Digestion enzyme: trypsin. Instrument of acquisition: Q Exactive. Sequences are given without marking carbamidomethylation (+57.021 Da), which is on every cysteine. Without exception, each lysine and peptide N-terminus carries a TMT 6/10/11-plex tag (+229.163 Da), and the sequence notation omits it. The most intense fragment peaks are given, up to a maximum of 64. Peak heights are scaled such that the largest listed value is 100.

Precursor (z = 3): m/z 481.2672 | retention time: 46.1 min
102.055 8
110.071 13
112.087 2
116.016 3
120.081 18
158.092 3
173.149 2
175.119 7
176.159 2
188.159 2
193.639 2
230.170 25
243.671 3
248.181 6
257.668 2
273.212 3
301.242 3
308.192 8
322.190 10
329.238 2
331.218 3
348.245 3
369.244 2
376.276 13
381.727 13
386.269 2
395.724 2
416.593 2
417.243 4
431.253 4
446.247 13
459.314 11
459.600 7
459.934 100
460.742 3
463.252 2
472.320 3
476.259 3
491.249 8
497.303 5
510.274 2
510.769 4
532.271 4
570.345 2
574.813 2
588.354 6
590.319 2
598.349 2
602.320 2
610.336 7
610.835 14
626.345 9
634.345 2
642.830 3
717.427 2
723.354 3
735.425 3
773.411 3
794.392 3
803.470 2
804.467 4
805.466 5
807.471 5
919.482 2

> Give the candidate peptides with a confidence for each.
{"RQEFEM[+15.9949]K": 0.99}

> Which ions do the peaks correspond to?
y1 = 376.276; b1 = 386.269; b1^2+ = 193.639; b2^2+ = 257.668; b3^2+ = 322.190; b4^2+ = 395.724; b5 = 919.482; y2-CH4SO = 459.314; y3-CH4SO = 588.354; y3-H2O = 634.345; y4-CH4SO = 735.425; b2-NH3 = 497.303; b3-NH3 = 626.345; b4-NH3 = 773.411; parent-CH4SO^3+ = 459.934; imm. E = 102.055; imm. R-NH3 = 112.087; imm. F = 120.081; cleaved tag = 230.170

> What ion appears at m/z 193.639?
m/z 193.639 corresponds to b1^2+, i.e. the first residue (R), charge 2+.

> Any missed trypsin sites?
Yes; the enzyme missed 1, after R1.